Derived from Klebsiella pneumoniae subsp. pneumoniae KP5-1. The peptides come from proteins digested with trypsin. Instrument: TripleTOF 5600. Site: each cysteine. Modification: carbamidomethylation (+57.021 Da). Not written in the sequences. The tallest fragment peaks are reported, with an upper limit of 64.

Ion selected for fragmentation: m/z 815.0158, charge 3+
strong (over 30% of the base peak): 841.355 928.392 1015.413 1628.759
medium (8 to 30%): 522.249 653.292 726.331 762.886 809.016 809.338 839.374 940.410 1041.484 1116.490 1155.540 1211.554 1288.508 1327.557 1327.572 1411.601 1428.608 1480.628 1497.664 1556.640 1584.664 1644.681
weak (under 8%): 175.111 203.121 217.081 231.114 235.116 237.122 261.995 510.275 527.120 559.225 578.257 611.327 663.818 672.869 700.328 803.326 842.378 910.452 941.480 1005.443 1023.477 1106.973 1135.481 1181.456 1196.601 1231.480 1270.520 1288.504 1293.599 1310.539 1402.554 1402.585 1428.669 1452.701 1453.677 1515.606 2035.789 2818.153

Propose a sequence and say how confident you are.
{"MVGEHVWTTNGDTSSDDTTYAR": 0.99}

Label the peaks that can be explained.
y1	175.111
a2	203.121
internal-DT	217.081
b2	231.114
y4	510.275
b10²⁺	578.257
y5	611.327
b6	653.292
y6	726.331
precursor-H2O³⁺	809.016
precursor-NH3³⁺	809.338
b7	839.374
y7	841.355
y8	928.392
b8	940.410
y18-NH3²⁺	1005.443
y9	1015.413
b9-H2O	1023.477
b9	1041.484
y20²⁺	1106.973
y10	1116.490
b10	1155.540
y11	1231.480
y12-H2O	1270.520
y12	1288.508
b12-NH3	1310.539
b12	1327.572
y13	1402.585
b13-NH3	1411.601
b13	1428.608
b14-H2O	1497.664
b14	1515.606
b15-H2O	1584.664

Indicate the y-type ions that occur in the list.
y1, y4, y5, y6, y7, y8, y9, y10, y11, y12, y13 and y20.